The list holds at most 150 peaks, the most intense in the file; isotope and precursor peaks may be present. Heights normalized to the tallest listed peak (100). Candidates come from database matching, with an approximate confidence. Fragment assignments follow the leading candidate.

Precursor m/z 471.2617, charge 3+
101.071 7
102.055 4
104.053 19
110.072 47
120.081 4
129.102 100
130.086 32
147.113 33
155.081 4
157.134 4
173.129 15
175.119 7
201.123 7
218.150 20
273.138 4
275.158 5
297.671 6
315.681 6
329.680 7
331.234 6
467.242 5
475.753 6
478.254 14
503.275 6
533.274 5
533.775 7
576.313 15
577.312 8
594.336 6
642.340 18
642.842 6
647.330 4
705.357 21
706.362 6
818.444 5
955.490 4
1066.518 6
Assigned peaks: 147.113: y1 +K, 218.150: y2 +A, 331.234: y3 +L, 576.313: y6 +GGM, 705.357: y7 +E, 818.444: y8 +L, 955.490: y9 +H, 478.254: y9^2, 642.340: y12^2 +TVQ, 594.336: b5, 297.671: b5^2, 475.753: b9^2, 129.102: y1-H2O, 130.086: y1-NH3, 201.123: y2-NH3, 1066.518: y10-NH3, 533.274: y10-H2O^2, 533.775: y10-NH3^2, 467.242: b9-NH3^2, 101.071: Imm-Q, 102.055: Imm-E, 104.053: Imm-M, 110.072: Imm-H, 577.312: y6 isotope, 642.842: y12^2 isotope, 706.362: y7 isotope
Interpretation: KTVQHLEGGMLAK
Conf.: very strong
Chemical formula: C61H106N18O18S; Calculated monoisotopic mass: 1410.7653 Da; Error: -1.4 ppm; Organism: Caulobacter vibrioides; Observed mass: 1410.763 Da; Residues whose order the peaks leave open: T2-Q4

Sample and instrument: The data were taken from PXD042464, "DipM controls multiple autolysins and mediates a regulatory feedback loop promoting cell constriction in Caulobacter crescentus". This sample is of Caulobacter vibrioides origin. Sample details: strain: NA1000 derivative; material: cells; extract: anti-FLAG co-immunoprecipitation after formaldehyde crosslinking. enzyme=trypsin. Data were collected with HCD fragmentation on Q Exactive Plus.